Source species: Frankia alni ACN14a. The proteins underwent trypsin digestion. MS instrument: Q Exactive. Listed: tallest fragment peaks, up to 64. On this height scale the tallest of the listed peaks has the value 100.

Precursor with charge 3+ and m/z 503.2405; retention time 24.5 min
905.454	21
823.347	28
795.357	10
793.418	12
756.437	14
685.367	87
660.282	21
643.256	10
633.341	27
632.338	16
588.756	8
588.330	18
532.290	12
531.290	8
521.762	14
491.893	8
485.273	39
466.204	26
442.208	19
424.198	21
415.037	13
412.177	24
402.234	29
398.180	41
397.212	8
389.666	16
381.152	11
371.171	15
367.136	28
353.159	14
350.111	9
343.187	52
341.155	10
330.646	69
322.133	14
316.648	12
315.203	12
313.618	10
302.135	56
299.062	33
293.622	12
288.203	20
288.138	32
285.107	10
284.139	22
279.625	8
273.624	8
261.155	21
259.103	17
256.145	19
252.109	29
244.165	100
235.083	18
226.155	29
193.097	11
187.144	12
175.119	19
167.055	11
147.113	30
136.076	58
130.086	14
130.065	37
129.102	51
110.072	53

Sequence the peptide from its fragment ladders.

At charge 3+, a precursor m/z of 503.2405 gives a neutral mass of 1506.700 Da.

y ions: C-terminus first, starting mass water plus a proton (19.018):
y1 147.113: +128.095 = K
y2 244.165: +97.052 = P
y3 315.203: +71.038 = A
y4 402.234: +87.031 = S
y6 685.367: +283.133 = maybe P + W; order not shown
y8 905.454: +220.087 = maybe G + Y; order not shown
Spacing between the final y ion and MH+: 602.25 = an unassigned stretch

Stepping through the b ions from the N-terminus, beginning from a proton (1.007):
b2 252.109: +251.102 = maybe H + N; order not shown
b3 367.136: +115.027 = D
b4 466.204: +99.068 = V
b6 660.282: +194.078 = maybe G + H; order not shown
b7 823.347: +163.065 = Y

Between the cleavages of b 466.204 and y 905.454, by the precursor mass: 137.06 = H
Between the cleavages of b 660.282 and y 905.454, by the precursor mass: 57.02 = G

Result: <gap 251.102>DVHGY<gap 283.133>SAPK, incomplete where a mass is shown.

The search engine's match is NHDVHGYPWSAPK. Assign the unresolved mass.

The gap of 251.102 is NH, calculated 251.102.
The gap of 283.133 is PW, calculated 283.132.
Whole peptide: calculated 1506.700 Da, measured 1506.700.

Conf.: high, 99%
Matched peaks: {"147.113": "y1 +K", "244.165": "y2 +P", "315.203": "y3 +A", "402.234": "y4 +S", "685.367": "y6 +PW", "343.187": "y6++", "905.454": "y8 +GY", "521.762": "y9++ +H", "252.109": "b2 +NH", "367.136": "b3 +D", "466.204": "b4 +V", "302.135": "b5++ +H", "660.282": "b6 +G", "330.646": "b6++", "823.347": "b7 +Y", "412.177": "b7++", "129.102": "y1-H2O", "130.086": "y1-NH3", "226.155": "y2-H2O", "235.083": "b2-NH3", "350.111": "b3-NH3", "293.622": "b5-NH3++", "643.256": "b6-NH3", "322.133": "b6-NH3++", "795.357": "a7", "256.145": "internal PW-CO", "284.139": "internal PW", "353.159": "internal PWS-H2O", "371.171": "internal PWS", "442.208": "internal PWSA", "110.072": "immonium H", "136.076": "immonium Y"}